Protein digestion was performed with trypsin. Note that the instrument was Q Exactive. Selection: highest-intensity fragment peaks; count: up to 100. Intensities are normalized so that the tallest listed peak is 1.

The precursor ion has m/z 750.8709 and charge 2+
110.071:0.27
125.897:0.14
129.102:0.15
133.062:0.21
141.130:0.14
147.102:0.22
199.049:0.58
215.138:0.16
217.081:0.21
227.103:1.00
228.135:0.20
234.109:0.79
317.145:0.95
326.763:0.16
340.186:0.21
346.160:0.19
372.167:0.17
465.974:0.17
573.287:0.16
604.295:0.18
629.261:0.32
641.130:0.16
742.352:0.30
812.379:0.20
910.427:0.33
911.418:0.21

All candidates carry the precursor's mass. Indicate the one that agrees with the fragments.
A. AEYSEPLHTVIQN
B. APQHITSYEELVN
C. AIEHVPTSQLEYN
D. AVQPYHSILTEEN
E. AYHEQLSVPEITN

Best fit: E

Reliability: 0.99
Interpreted peaks: 110.071 -> Imm-H; 133.062 -> y1; 217.081 -> y2-NH3; 234.109 -> y2; 340.186 -> int. PEI; 372.167 -> b3; 573.287 -> y5; 742.352 -> b6; 911.418 -> b8-NH3